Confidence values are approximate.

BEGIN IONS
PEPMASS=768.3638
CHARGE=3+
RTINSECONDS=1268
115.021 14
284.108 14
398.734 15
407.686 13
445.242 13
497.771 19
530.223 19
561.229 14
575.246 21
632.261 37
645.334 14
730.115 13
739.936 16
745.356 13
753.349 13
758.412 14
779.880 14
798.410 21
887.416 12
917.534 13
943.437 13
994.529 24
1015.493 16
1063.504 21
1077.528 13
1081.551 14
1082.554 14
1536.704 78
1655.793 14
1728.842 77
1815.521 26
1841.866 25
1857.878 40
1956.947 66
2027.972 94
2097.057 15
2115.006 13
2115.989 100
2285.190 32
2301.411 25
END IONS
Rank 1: (cam)-MSAVEGIC(cam)TSESPVIDHQGTK
Estimated probability: 0.70
Lower-ranked matches: M(cam)SAVEGIC(cam)TSESPVIDHQGTK 0.10
Positional isomers that this scan does not fully resolve.
Neutral mass: 2302.070 Da
Annotation, taking the likeliest candidate:
* 497.771 = y9(2+)
* 575.246 = b5
* 632.261 = b6
* 745.356 = b7
* 798.410 = y7
* 994.529 = y9
* 1081.551 = y10
* 1082.554 = y10 M+1
* 1728.842 = y16
* 1857.878 = y17
* 1956.947 = y18
* 2027.972 = y19
* 2115.006 = y20

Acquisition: The analysed material came from Homo sapiens. Leaflet tissue homogenised in T-PER with protease inhibitors, acetone precipitation, urea, DTT/iodoacetamide, trypsin digestion, C18 ZipTip desalting; nanoUHPLC C18 (Bruker Fifteen column), timsTOF Pro DDA-PASEF, positive mode. Cleaved with trypsin.